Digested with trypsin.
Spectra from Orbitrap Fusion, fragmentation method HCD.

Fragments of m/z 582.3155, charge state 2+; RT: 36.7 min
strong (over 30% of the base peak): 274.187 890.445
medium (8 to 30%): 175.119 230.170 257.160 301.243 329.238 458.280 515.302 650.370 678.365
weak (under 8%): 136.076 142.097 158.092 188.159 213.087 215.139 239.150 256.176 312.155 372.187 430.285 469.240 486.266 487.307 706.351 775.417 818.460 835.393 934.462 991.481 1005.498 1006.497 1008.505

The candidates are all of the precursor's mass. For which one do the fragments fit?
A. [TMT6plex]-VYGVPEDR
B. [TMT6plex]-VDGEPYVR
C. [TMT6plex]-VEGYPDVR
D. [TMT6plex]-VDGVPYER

C, that is, [TMT6plex]-VEGYPDVR.

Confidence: 99%
Peak annotations: 136.076 immonium Y, 158.092 y1-NH3, 175.119 y1, 213.087 int PD, 230.170 intact tag, 256.176 y2-H2O, 257.160 y2-NH3, 274.187 y2, 301.243 a1, 312.155 int PDV, 329.238 b1, 372.187 y3-NH3, 430.285 a2, 458.280 b2, 469.240 y4-NH3, 486.266 y4, 487.307 a3, 515.302 b3, 650.370 a4, 678.365 b4, 706.351 y6, 775.417 b5, 835.393 y7, 890.445 b6